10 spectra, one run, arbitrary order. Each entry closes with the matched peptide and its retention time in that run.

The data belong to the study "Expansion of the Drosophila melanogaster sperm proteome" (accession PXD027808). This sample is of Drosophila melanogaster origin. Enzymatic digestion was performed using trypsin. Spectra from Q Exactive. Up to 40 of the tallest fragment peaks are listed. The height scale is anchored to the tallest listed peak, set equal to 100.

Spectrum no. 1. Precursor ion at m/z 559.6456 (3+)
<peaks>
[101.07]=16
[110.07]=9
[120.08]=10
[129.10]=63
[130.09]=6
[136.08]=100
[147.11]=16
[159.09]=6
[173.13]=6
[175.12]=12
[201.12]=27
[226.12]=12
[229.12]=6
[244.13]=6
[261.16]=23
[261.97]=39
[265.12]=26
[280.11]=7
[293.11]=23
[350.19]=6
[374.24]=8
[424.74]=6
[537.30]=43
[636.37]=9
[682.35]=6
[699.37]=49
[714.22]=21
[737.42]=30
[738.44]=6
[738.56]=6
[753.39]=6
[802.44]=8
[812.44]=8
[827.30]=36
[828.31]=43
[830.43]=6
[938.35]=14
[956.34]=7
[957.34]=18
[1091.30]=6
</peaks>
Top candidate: LKDLNDLQTVYLNK (99%)
Matched peaks:
147.11	y_1 +K
261.16	y_2 +N
374.24	y_3 +L
537.30	y_4 +Y
636.37	y_5 +V
737.42	y_6 +T
699.37	b_6
350.19	b_6++
812.44	b_7 +L
129.10	y_1-H2O
130.09	y_1-NH3
244.13	y_2-NH3
424.74	y_7-NH3++
682.35	b_6-NH3
173.13	int. TV-CO
201.12	int. TV
229.12	int. DL
101.07	imm. Q
136.08	imm. Y
tR = 63.9 min

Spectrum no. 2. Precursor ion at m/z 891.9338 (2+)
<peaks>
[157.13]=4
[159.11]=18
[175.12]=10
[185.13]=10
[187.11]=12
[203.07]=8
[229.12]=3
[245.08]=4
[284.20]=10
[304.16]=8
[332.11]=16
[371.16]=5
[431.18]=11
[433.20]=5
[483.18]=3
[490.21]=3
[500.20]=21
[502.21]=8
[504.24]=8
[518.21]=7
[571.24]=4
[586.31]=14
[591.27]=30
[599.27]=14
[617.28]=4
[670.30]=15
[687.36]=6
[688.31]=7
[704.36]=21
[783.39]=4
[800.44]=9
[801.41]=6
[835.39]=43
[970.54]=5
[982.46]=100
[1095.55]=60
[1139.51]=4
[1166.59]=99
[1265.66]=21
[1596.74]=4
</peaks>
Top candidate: SVSDEVAIFMISAEER (99%)
Matched peaks:
175.12	y_1 +R
304.16	y_2 +E
433.20	y_3 +E
504.24	y_4 +A
591.27	y_5 +S
704.36	y_6 +I
835.39	y_7 +M
982.46	y_8 +F
1095.55	y_9 +I
1166.59	y_10 +A
1265.66	y_11 +V
1596.74	y_14 +SDE
187.11	b_2 +SV
518.21	b_5 +SDE
617.28	b_6 +V
688.31	b_7 +A
371.16	b_4-H2O
500.20	b_5-H2O
599.27	b_6-H2O
670.30	b_7-H2O
783.39	b_8-H2O
159.11	a_2
490.21	a_5
203.07	int. SD
229.12	int. EV
245.08	int. DE
332.11	int. SDE
431.18	int. VSDE
Probable second peptide in the scan: ALVIGVYADEEDKNDAGILTPAGWR, 3+, precursor 891.79. Ions: b_2 185.13, b_3 284.20, y_5 586.31, y_6 687.36, y_7 800.44, y_9 970.54
tR = 90.6 min

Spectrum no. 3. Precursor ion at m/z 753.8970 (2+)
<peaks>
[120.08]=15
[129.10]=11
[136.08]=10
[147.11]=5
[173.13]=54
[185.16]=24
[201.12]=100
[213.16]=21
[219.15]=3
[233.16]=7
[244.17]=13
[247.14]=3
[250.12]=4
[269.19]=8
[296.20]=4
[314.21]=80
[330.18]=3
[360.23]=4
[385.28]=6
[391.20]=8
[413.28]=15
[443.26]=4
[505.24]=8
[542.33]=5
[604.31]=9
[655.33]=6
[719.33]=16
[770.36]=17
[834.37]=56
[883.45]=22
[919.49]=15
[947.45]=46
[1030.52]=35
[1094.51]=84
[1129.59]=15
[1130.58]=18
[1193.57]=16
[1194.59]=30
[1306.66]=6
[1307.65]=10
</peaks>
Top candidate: TVIVFIDDVNM[+15.9949]PK (99%)
Matched peaks:
147.11	y_1 +K
244.17	y_2 +P
391.20	y_3 +M[+15.9949]
505.24	y_4 +N
604.31	y_5 +V
719.33	y_6 +D
834.37	y_7 +D
947.45	y_8 +I
1094.51	y_9 +F
1306.66	y_11 +IV
201.12	b_2 +TV
314.21	b_3 +I
413.28	b_4 +V
129.10	y_1-H2O
770.36	y_7-CH4SO
883.45	y_8-CH4SO
1030.52	y_9-CH4SO
1129.59	y_10-CH4SO
296.20	b_3-H2O
542.33	b_5-H2O
173.13	a_2
385.28	a_4
185.16	int. VI-CO
213.16	int. VI
219.15	int. VF-CO
247.14	int. VF
360.23	int. IVF
120.08	imm. F
tR = 70.9 min

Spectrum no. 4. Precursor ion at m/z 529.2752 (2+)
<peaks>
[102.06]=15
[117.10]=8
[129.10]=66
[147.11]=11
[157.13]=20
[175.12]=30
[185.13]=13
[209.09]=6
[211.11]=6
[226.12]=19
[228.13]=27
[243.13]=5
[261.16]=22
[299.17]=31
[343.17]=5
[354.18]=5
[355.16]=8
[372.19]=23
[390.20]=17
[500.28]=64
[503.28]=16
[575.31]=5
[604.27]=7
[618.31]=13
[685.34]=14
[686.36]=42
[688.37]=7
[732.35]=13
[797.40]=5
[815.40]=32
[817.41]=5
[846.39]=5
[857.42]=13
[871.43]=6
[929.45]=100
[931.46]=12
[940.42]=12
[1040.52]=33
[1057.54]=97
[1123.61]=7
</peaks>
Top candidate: KNEWPLDR (99%)
Matched peaks:
175.12	y_1 +R
500.28	y_4 +PLD
686.36	y_5 +W
815.40	y_6 +E
929.45	y_7 +N
372.19	b_3 +KNE
797.40	y_6-H2O
226.12	b_2-NH3
354.18	b_3-H2O
355.16	b_3-NH3
1057.54	precursor
102.06	imm. E
Probable second peptide in the scan: VQALEEANNDLENK, 3+, precursor 529.59. Ions: y_1 147.11, b_2 228.13, y_2 261.16, b_3 299.17, y_3 390.20, y_4 503.28, y_5 618.31, y_7 846.39
tR = 49.7 min

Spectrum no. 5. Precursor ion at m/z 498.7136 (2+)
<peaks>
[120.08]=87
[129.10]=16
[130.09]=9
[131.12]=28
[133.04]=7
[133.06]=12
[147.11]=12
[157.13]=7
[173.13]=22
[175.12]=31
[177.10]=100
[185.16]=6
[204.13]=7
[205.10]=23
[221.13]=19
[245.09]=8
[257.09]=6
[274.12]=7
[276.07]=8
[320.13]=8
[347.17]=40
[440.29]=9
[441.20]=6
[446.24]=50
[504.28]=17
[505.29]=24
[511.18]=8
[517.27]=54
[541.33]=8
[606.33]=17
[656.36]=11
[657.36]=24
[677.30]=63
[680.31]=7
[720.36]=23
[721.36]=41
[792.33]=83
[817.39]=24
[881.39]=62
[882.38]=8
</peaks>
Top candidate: GFDC[+57.0215]AVGDR (99%)
Matched peaks:
175.12	y_1 +R
347.17	y_3 +GD
446.24	y_4 +V
517.27	y_5 +A
677.30	y_6 +C[+57.0215]
792.33	y_7 +D
205.10	b_2 +GF
320.13	b_3 +D
177.10	a_2
276.07	int. DC[+57.0215]
120.08	imm. F
133.04	imm. C(cam)
tR = 40.2 min

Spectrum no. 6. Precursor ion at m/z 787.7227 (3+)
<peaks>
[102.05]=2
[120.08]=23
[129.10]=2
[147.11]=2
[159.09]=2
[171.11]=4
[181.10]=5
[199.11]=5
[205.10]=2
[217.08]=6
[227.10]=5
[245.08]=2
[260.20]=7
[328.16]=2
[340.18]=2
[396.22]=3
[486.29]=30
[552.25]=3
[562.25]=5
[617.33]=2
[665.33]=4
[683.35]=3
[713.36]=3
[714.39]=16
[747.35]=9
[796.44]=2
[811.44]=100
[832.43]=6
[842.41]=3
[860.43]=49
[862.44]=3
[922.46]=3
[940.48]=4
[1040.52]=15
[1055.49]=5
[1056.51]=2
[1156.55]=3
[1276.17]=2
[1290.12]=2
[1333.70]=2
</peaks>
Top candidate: FPGLQM[+15.9949]GLPTFTDEPPMPELK (99%)
Matched peaks:
147.11	y_1 +K
260.20	y_2 +L
486.29	y_4 +PE
617.33	y_5 +M
714.39	y_6 +P
811.44	y_7 +P
940.48	y_8 +E
1156.55	y_10 +TD
747.35	b_7
860.43	b_8 +L
129.10	y_1-H2O
683.35	b_7-CH4SO
796.44	b_8-CH4SO
842.41	b_8-H2O
1040.52	b_10-H2O
832.43	a_8
171.11	int. GL
181.10	int. PT-H2O
199.11	int. PT
217.08	int. TD
227.10	int. EP
245.08	int. DE
340.18	int. PEL
396.22	int. PGLQ
552.25	int. PPMPE
562.25	int. PTFTD
665.33	int. PPMPEL
102.05	imm. E
120.08	imm. F
tR = 87.6 min

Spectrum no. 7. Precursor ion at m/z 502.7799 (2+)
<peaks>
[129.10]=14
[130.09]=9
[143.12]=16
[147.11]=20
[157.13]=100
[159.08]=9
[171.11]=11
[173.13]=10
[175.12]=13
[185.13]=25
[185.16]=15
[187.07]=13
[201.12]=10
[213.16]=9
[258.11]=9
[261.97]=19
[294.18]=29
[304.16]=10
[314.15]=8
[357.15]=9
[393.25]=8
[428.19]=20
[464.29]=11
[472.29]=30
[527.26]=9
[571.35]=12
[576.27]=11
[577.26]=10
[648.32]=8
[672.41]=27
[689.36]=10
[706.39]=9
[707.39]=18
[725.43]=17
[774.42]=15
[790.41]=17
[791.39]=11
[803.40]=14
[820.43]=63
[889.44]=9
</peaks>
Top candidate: ALNNQAVFK (99%)
Matched peaks:
147.11	y_1 +K
294.18	y_2 +F
393.25	y_3 +V
464.29	y_4 +A
706.39	y_6 +NQ
820.43	y_7 +N
185.13	b_2 +AL
129.10	y_1-H2O
130.09	y_1-NH3
689.36	y_6-NH3
803.40	y_7-NH3
157.13	a_2
143.12	int. AV-CO
171.11	int. AV
314.15	int. NQA
357.15	int. NNQ
428.19	int. NNQA
tR = 44.8 min

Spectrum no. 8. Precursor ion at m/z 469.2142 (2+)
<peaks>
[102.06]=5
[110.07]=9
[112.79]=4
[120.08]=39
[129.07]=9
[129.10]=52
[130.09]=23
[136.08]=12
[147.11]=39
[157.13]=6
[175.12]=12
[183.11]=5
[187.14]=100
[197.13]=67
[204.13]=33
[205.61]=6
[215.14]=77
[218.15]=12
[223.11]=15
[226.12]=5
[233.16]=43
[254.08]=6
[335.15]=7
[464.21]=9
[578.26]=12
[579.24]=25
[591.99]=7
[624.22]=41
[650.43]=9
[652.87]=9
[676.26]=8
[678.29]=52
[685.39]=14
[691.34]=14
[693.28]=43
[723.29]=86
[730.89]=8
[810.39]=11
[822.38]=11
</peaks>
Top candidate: TLVC[+57.0215]EC[+57.0215]R (95%)
Matched peaks:
175.12	y_1 +R
335.15	y_2 +C[+57.0215]
624.22	y_4 +C[+57.0215]E
723.29	y_5 +V
215.14	b_2 +TL
197.13	b_2-H2O
187.14	a_2
102.06	imm. E
tR = 33.3 min

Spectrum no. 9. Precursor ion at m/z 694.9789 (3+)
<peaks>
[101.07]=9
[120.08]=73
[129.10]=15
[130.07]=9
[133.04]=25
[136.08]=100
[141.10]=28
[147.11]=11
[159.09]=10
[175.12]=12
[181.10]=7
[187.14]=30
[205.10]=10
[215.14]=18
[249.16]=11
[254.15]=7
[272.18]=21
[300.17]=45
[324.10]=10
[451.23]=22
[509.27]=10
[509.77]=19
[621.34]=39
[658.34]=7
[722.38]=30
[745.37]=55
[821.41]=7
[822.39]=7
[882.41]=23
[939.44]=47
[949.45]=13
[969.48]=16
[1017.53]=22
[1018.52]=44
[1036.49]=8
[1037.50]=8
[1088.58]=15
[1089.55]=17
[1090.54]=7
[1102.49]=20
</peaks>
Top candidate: TLTENVYC[+57.0215]YGC[+57.0215]TGIFER (99%)
Matched peaks:
175.12	y_1 +R
451.23	y_3 +FE
621.34	y_5 +GI
722.38	y_6 +T
882.41	y_7 +C[+57.0215]
939.44	y_8 +G
1102.49	y_9 +Y
215.14	b_2 +TL
658.34	b_6
821.41	b_7 +Y
187.14	a_2
324.10	int. YC[+57.0215]
120.08	imm. F
133.04	imm. C(cam)
136.08	imm. Y
tR = 72.4 min

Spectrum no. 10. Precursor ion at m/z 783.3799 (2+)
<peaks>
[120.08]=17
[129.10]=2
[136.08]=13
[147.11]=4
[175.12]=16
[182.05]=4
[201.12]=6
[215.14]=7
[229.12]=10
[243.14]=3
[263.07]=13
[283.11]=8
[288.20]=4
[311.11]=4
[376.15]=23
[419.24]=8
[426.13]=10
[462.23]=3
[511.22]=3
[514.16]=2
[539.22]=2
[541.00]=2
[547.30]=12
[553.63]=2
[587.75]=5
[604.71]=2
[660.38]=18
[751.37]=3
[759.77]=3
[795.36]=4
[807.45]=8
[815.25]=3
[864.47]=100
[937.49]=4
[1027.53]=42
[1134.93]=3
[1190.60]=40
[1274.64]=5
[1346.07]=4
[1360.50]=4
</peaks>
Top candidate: IDM[+15.9949]YYGFIQMLR (99%)
Matched peaks:
175.12	y_1 +R
288.20	y_2 +L
419.24	y_3 +M
547.30	y_4 +Q
660.38	y_5 +I
807.45	y_6 +F
864.47	y_7 +G
1027.53	y_8 +Y
1190.60	y_9 +Y
229.12	b_2 +ID
376.15	b_3 +M[+15.9949]
539.22	b_4 +Y
201.12	a_2
511.22	a_4
751.37	precursor-CH4SO++
263.07	int. DM[+15.9949]
283.11	int. M[+15.9949]Y-CO
311.11	int. M[+15.9949]Y
426.13	int. DM[+15.9949]Y
120.08	imm. F
136.08	imm. Y
tR = 87.4 min